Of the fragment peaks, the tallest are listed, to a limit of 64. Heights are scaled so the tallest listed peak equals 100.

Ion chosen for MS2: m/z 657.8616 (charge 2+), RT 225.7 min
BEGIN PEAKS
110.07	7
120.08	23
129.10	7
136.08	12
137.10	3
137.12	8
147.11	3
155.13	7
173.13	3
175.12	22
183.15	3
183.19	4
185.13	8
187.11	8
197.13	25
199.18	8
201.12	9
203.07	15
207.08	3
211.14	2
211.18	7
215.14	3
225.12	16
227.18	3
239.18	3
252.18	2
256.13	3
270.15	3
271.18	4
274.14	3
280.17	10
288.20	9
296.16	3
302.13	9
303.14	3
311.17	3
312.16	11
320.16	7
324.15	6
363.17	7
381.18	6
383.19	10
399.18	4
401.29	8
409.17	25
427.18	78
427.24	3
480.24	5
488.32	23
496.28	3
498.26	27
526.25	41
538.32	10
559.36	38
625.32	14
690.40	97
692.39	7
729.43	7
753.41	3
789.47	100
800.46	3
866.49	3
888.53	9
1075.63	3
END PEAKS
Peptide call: (pyro)-QISDVVMASLLR (99%)
Formula: C57H99N15O18S | Calculated mass: 1313.7013 Da | Precursor mass error: +5.6 ppm | Matched intensity: 73% | Protein's organism: Homo sapiens | Observed mass: 1313.709 Da
Ions assigned:
- internal IS-CO, 173.13
- y1, 175.12
- a2, 197.13
- internal LL-CO, 199.18
- internal IS, 201.12
- internal SD, 203.07
- b2, 225.12
- internal LL, 227.18
- y2-NH3, 271.18
- y2, 288.20
- internal SDV, 302.13
- b3, 312.16
- a4, 399.18
- y3, 401.29
- b4-H2O, 409.17
- b4, 427.18
- y4, 488.32
- a5, 498.26
- b5, 526.25
- y5, 559.36
- b6, 625.32
- y6, 690.40
- y7, 789.47
- y8, 888.53

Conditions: The sample analysed here came from Homo sapiens. Sample details: material: formalin-fixed paraffin-embedded tumor tissue; clinical group: diffuse large B-cell lymphoma; mixed: patient tumor and super-SILAC cell line standard; extract: tryptic peptides, strong anion exchange fractionation. The fragmentation method was HCD.